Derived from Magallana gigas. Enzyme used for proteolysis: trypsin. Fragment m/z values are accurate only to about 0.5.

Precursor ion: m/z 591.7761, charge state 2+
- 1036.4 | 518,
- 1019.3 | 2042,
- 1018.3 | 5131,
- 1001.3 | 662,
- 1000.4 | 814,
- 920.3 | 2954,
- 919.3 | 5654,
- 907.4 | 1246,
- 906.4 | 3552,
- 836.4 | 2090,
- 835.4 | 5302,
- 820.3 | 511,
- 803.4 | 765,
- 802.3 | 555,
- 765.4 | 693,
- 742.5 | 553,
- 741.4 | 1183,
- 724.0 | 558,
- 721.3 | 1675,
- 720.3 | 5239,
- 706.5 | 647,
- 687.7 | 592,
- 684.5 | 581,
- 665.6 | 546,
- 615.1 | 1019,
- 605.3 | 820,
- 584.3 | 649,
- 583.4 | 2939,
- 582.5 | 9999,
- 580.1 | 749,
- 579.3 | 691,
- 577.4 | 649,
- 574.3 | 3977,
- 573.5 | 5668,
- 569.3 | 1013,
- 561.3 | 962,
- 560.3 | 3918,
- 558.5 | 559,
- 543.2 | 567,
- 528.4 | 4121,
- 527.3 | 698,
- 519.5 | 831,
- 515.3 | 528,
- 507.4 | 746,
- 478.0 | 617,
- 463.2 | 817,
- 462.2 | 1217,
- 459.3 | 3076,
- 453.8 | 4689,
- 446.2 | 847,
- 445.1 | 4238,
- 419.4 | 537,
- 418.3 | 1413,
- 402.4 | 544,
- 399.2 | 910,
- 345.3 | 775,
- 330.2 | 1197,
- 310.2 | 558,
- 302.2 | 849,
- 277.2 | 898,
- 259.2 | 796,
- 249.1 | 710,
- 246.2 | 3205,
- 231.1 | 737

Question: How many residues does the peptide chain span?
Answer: Peptide length = 10 residues.

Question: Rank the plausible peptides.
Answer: EFADC[Carbamidomethyl]TNVVK
Posterior probability: 99%
Close rivals: none

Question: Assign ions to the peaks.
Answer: p-H2O++ = 582.5, b(8)-H2O = 919.3, y(7) = 835.4, y(6) = 720.3, y(8)++ = 453.8, b(4)-H2O = 445.1, y(5) = 560.3, y(8) = 906.4, y(2) = 246.2, y(4) = 459.3, y(7) isotope = 836.4, y(6) isotope = 721.3, y(7)++ = 418.3, y(8) isotope = 907.4, b(3)-H2O = 330.2, y(5) isotope = 561.3, b(2) = 277.2, b(4)-H2O isotope = 446.2, b(5)-H2O = 605.3, b(4) = 463.2, b(2)-H2O = 259.2, y(3) = 345.3, a(2) = 249.1, y(9)++ = 527.3, b(7)-H2O = 820.3

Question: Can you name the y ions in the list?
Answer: y2, y3, y4, y5, y6, y7, y8 and y9.